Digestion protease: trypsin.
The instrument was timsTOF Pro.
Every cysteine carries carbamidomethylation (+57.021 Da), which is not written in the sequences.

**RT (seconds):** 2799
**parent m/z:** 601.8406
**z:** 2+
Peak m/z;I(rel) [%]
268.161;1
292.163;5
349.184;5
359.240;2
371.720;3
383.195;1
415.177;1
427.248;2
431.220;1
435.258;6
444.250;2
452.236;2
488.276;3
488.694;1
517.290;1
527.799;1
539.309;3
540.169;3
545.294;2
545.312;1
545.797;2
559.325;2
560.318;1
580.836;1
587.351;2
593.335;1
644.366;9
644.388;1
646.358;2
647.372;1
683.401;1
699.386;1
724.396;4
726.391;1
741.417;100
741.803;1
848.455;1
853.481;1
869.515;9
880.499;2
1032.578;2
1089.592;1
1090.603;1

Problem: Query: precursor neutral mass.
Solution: With 1.00728 as the proton mass, (m/z − 1.00728) × 2 = 1201.667 Da.

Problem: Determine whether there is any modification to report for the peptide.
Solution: None.

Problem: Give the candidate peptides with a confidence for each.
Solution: LGYKPGVEAIR
Estimated confidence: 0.99

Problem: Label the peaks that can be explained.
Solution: 292.163 (internal YK); 349.184 (internal GYK); 359.240 (y3); 435.258 (y8^2+); 444.250 (b4-H2O); 488.276 (y4); 545.312 (y10^2+); 559.325 (b5); 587.351 (y5); 593.335 (p-NH3^2+); 644.366 (y6); 724.396 (y7-NH3); 741.417 (y7); 869.515 (y8); 1032.578 (y9); 1089.592 (y10); 1090.603 (y10 M+1)

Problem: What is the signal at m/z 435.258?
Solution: The peak at m/z 435.258 comes from y8^2+, that is, the last 8 residues (KPGVEAIR), charge 2+.